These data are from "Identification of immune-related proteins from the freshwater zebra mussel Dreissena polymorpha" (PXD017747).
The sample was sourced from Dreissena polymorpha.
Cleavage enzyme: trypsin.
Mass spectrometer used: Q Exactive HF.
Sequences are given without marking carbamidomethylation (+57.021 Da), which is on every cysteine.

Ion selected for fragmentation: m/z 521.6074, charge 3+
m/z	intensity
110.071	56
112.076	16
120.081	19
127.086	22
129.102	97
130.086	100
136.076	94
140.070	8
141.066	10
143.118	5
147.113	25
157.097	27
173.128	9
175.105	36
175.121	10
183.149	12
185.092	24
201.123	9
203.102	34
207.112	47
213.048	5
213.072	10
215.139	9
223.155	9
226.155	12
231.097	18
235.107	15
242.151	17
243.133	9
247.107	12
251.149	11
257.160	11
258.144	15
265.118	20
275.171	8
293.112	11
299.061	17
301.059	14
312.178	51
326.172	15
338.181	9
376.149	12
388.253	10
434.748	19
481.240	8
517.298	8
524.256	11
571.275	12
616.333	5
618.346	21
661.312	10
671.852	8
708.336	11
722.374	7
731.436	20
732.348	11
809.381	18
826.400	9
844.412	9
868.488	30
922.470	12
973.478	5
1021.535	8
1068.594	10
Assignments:
m/z 147.113: y1+
m/z 275.171: y2+
m/z 388.253: y3+
m/z 517.298: y4+
m/z 618.346: y5+
m/z 731.436: y6+
m/z 868.488: y7+
m/z 434.748: y7++
m/z 1068.594: y9+
m/z 616.333: y10++
m/z 203.102: b2+
m/z 129.102: y1-H2O+
m/z 130.086: y1-NH3+
m/z 257.160: y2-H2O+
m/z 258.144: y2-NH3+
m/z 671.852: y11-H2O++
m/z 722.374: y12-H2O++
m/z 185.092: b2-H2O+
m/z 175.105: a2+
m/z 173.128: internal-TV-CO
m/z 201.123: internal-TV
m/z 215.139: internal-IT
m/z 223.155: internal-HI-CO
m/z 231.097: internal-TE
m/z 242.151: internal-LQ
m/z 243.133: internal-EL
m/z 247.107: internal-YT-H2O
m/z 251.149: internal-HI
m/z 265.118: internal-YT
m/z 293.112: internal-EY
m/z 338.181: internal-TVH
m/z 481.240: internal-HITE
m/z 110.071: immonium H
m/z 136.076: immonium Y
Peptide: TTEYTVHITELQK
Est. probability: 99%
Modifications: none | Formula: C69H111N17O24 | Mass error: +1.0 ppm | Matched intensity: 64% | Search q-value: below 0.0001